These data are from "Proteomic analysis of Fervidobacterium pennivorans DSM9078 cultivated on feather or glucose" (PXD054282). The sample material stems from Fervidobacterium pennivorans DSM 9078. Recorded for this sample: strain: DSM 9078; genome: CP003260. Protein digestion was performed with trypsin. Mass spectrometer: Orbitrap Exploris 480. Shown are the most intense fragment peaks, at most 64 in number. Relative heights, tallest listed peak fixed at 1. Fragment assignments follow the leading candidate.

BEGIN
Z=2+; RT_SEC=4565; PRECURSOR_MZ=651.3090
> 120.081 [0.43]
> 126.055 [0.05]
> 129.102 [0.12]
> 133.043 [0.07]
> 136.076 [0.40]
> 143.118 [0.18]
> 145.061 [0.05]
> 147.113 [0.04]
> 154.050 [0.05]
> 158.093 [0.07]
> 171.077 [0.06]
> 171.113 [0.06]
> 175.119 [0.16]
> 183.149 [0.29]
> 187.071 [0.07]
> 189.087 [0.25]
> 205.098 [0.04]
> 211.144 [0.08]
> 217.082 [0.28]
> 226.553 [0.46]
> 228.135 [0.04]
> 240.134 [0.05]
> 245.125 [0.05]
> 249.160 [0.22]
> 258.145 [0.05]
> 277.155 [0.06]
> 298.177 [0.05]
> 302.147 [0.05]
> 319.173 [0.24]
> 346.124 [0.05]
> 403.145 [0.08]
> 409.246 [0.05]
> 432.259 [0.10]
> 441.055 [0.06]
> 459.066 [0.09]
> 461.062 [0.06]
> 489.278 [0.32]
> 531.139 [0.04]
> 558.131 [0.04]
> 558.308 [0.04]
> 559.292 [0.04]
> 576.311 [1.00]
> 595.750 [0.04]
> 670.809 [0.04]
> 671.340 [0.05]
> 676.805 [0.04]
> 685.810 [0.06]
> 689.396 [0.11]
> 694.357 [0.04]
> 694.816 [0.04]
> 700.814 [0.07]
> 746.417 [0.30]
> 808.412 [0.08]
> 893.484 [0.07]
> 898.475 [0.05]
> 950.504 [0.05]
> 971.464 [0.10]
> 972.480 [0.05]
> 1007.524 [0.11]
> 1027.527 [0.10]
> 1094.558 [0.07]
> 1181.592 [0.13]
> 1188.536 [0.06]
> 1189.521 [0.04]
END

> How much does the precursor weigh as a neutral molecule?
Result 1300.603 Da; calc: (m/z − 1.00728) × 2.

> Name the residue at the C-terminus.
Arginine (R)

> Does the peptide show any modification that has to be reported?
Yes, this peptide carries carbamidomethylation on C3.

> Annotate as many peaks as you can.
175.119: y1 | 694.357: y5 | 808.412: y6 | 971.464: y7 | 1188.536: y9 | 171.113: b2 | 158.093: y1-NH3 | 143.118: a2 | 120.081: immonium F | 133.043: immonium C(cam) | 136.076: immonium Y

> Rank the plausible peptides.
LGC(cam)YNFWSVR
Estimated probability: 0.99
Could also be: none in contention

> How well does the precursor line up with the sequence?
The deviation from the calculated m/z of 651.3084 is +0.9 ppm.